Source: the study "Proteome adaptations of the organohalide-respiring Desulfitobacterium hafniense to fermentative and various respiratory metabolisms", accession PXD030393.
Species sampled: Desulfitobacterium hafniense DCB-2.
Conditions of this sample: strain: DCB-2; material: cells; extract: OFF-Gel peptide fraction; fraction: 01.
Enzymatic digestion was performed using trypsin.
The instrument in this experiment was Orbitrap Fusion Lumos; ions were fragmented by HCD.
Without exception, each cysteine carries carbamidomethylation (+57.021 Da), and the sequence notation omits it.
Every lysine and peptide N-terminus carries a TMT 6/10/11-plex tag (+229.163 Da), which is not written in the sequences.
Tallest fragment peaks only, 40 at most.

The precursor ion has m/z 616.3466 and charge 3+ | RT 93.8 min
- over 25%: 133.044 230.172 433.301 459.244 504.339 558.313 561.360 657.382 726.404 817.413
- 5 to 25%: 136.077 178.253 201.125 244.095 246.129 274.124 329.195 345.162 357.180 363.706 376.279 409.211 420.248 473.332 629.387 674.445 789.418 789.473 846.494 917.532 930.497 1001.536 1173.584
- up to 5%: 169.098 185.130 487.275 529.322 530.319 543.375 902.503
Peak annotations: y1 +K = 376.279, y2 +G = 433.301, y3 +A = 504.339, y4 +G = 561.360, y5 +L = 674.445, y6 +D = 789.473, y7 +G = 846.494, y8 +A = 917.532, b3 +GGD = 459.244, b4 +V = 558.313, b5 +V = 657.382, b6 +C = 817.413, b7 +L = 930.497, b8 +A = 1001.536, b10 +GD = 1173.584, a4 = 530.319, a5 = 629.387, a6 = 789.418, a7 = 902.503, LA internal = 185.130, AGD internal = 244.095, CL-CO internal = 246.129, CL internal = 274.124, CLA internal = 345.162, LAGD internal = 357.180, C(cam) immonium = 133.044, intact tag = 230.172
Best match: GGDVVCLAGDLGAGK
Chance of being right: 0.99
Modifications: only the fixed ones; Elemental formula: C73[13C]8H137N19[15N]2O25S; Theoretical neutral mass: 1846.0024 Da; Mass error: +8.4 ppm; Share of listed intensity explained: 84%; Bond coverage: 12 of 14; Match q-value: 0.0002; From protein: tRNA threonylcarbamoyladenosine biosynthesis protein TsaE (Dhaf_1390, B8G2C8); Location: 26-40; Species: Desulfitobacterium hafniense; Precursor neutral mass: 1846.018 Da; Order not fixed by the main ion series: G1-D3